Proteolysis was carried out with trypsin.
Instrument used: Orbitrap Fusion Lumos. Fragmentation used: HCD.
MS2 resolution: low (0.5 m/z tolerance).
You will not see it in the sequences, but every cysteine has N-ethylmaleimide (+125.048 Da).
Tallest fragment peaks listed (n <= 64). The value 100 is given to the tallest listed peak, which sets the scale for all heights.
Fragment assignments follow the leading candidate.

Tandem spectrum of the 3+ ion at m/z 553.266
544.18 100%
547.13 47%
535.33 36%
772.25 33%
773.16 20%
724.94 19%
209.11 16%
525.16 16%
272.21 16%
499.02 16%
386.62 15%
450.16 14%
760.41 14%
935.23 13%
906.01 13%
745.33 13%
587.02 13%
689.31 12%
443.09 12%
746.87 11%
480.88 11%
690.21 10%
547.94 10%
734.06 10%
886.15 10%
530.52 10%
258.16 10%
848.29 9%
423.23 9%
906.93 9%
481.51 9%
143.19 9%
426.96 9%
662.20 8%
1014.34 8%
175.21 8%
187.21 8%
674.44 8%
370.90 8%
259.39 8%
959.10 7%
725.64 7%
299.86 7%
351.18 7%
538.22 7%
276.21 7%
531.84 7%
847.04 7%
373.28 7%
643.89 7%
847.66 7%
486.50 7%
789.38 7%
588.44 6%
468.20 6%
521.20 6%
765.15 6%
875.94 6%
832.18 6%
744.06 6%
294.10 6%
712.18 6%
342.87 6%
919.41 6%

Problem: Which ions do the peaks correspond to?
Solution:
| m/z | ion |
|---|---|
| 175.21 | y1+ |
| 450.16 | y4+ |
| 587.02 | y5+ |
| 294.10 | y5++ |
| 772.25 | y7+ |
| 386.62 | y7++ |
| 258.16 | y7+++ |
| 443.09 | y8++ |
| 1014.34 | y9+ |
| 426.96 | y11+++ |
| 209.11 | b2+ |
| 480.88 | b5+ |
| 886.15 | b8+ |
| 547.13 | precursor-H2O+++ |

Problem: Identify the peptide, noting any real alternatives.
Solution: HAGNTYEIGQHGFAR - confident, 99%

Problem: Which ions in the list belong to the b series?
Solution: b2, b5 and b8.

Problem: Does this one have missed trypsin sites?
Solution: No missed cleavages.

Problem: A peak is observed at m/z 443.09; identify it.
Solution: Peak m/z 443.09 -> y8++: the last 8 residues (IGQHGFAR), charge 2+.